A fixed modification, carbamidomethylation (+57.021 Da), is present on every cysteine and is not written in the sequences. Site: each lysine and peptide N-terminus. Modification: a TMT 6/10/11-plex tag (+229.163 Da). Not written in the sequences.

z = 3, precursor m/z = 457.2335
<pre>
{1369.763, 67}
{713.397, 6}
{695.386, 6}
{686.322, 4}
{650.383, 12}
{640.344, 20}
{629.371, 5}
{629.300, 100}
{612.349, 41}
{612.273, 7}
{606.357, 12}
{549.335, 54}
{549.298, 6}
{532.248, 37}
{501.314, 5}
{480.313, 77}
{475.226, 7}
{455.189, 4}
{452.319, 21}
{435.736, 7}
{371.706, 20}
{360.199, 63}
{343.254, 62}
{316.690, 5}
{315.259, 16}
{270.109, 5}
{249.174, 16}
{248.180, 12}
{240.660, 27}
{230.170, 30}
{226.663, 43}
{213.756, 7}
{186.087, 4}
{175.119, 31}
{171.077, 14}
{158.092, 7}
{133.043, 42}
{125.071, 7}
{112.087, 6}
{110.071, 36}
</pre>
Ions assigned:
110.07	Imm-H
112.09	Imm-R-NH3
133.04	Imm-C(cam)
158.09	y_1-NH3
175.12	y_1
186.09	int. GQ
230.17	tag ion
240.66	b_2²⁺
270.11	int. PGD
315.26	a_1
343.25	b_1
360.20	y_3
452.32	a_2
455.19	int. PGDGQ
475.23	y_4
480.31	b_2
532.25	y_5
612.27	y_6-NH3
612.35	a_3
629.30	y_6
640.34	b_3
Top candidate: LHCTPGDGQR
Est. probability: 99%
Mods: only the fixed ones
Chemical formula: C53[13C]4H93N18[15N]O18S
Monoisotopic mass: 1368.6771 Da
Mass error: +1.1 ppm
Matched intensity: 68%
Cleavages seen: 8 of 9
From protein: 2',5'-phosphodiesterase 12 (PDE12, Q6L8Q7)
Location: 248-257
Organism: Homo sapiens
Observed mass: 1368.679 Da
Residues the ladder does not order: G8-Q9

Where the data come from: Sample origin: Homo sapiens. The sample: material: esophageal biopsy; multiplexed: Barrett's esophagus, paired adjacent normal and non-Barrett's control biopsies. Proteolysis was carried out with trypsin. Mass spectrometer: Q Exactive HF-X. Fragment peaks have been charge-reduced to 1+ wherever their charge could be determined.